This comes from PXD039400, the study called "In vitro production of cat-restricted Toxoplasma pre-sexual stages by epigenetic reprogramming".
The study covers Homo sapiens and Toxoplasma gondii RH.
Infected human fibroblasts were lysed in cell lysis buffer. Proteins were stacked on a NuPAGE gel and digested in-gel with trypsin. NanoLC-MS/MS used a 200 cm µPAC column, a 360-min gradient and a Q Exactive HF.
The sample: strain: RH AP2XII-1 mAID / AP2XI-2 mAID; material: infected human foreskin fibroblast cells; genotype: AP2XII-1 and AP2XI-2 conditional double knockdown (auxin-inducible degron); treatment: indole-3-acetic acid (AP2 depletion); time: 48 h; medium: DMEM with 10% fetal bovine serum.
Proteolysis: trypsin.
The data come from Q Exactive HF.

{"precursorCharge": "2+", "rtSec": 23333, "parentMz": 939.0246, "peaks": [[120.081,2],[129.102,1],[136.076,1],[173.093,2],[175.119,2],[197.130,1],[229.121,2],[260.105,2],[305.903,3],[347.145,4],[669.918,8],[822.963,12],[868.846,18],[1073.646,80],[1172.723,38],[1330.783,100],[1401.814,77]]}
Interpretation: SLGM(+15.99)AASAVALAFLAAGALR
Reliability: 90%
Other possibilities: none found
PTMs: oxidation on M4 | Monoisotopic mass: 1876.0241 Da | Precursor mass error: +5.6 ppm | Explained intensity: 85% | Order not fixed by the main ion series: S1-A5, S7-A8, A10-L19
Fragment ions:
- immonium F, 120.08
- y(1)+, 175.12
- y(11)+, 1073.65
- y(12)+, 1172.72
- y(14)+, 1330.78
- y(15)+, 1401.81